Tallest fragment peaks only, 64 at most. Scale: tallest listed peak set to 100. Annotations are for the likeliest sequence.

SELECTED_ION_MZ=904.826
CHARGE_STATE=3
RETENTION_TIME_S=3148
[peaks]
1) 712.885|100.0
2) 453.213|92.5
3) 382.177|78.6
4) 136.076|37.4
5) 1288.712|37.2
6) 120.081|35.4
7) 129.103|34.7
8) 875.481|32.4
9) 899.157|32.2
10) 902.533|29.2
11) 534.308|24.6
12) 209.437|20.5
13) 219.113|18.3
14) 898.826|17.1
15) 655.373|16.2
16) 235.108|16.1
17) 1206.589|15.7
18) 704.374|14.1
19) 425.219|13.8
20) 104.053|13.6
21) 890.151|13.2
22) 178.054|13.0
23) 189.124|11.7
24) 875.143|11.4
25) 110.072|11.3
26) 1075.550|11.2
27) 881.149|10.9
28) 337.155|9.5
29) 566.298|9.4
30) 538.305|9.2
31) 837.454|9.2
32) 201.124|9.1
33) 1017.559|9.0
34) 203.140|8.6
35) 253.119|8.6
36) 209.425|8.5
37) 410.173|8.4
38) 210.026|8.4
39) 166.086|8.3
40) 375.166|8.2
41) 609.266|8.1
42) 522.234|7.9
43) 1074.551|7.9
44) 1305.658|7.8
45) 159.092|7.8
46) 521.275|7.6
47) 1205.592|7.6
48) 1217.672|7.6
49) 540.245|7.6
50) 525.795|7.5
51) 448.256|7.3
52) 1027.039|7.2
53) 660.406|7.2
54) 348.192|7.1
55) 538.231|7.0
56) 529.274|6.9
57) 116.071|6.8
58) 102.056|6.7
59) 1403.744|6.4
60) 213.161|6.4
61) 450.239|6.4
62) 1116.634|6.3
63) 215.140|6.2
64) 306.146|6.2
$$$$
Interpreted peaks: y_2 (203.140) | y_6 (660.406) | y_8 (902.533) | y_9 (1017.559) | y_10 (1116.634) | y_11 (1217.672) | y_12 (1288.712) | y_13 (1403.744) | b_9++ (534.308) | b_11++ (655.373) | b_12++ (712.885) | b_18++ (1027.039) | b_9-NH3++ (525.795) | b_12-NH3++ (704.374) | precursor-H2O+++ (898.826) | precursor-NH3+++ (899.157) | Imm-E (102.056)
Plausible peptides:
  KARNRLQAELEDATVDLERSTLLA, 0.90
Mods: none | Formula: C114H198N36O40 | Share of listed intensity explained: 32% | Backbone bonds with an ion: 9 of 23 | Precursor neutral mass: 2711.456 Da | Specificity: one end was not made by the enzyme | Stretches of unproven order: K1-E9, L10-E11, L17-E18, R19-L22, L23-A24

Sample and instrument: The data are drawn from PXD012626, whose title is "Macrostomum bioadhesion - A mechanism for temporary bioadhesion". Sample origin: Macrostomum lignano. The study identifies the proteins behind temporary adhesion in the flatworm Macrostomum lignano. Adhesive footprints from intact and tail-amputated worms, deglycosylated tail tissue, and lectin PNA pull-downs with blocked-lectin controls were analysed by LC-MS/MS after digestion with different proteases. Conditions of this sample: strain: DV1; material: tail tissue; extract: deglycosylated. Protease used: Lys-N. Instrument = Q Exactive; fragmentation = HCD.